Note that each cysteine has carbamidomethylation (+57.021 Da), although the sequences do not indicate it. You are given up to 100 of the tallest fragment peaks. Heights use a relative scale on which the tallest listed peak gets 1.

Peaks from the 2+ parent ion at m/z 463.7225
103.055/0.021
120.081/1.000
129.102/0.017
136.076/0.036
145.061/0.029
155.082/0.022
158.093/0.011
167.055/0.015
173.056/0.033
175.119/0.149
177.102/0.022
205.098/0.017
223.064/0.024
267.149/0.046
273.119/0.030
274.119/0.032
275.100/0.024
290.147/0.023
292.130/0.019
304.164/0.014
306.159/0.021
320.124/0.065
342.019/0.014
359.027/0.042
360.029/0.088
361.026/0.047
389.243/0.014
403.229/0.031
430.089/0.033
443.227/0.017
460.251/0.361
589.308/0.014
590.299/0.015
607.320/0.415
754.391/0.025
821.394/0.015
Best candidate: DGFFGLDR
How sure: 99%
Mods: none
Elemental formula: C42H59N11O13
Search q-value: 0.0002
Observed mass: 925.430 Da
Order taken from the database: D1-G2
Identified fragments:
120.081 → immonium F
145.061 → a2
158.093 → y1-NH3
173.056 → b2
175.119 → y1
177.102 → internal GF-CO
205.098 → internal GF
273.119 → y2-NH3
290.147 → y2
292.130 → a3
304.164 → y5^2+
320.124 → b3
403.229 → y3
443.227 → y4-NH3
460.251 → y4
589.308 → y5-H2O
590.299 → y5-NH3
607.320 → y5
754.391 → y6

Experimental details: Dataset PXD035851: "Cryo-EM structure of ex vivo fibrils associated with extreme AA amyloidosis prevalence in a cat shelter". The biological material was derived from Felis catus. Conditions of this sample: strain: domestic short hair; material: kidney; health: AA amyloidosis with renal failure; setting: animal shelter. The digest was prepared with trypsin. Recorded with HCD fragmentation (instrument: Q Exactive).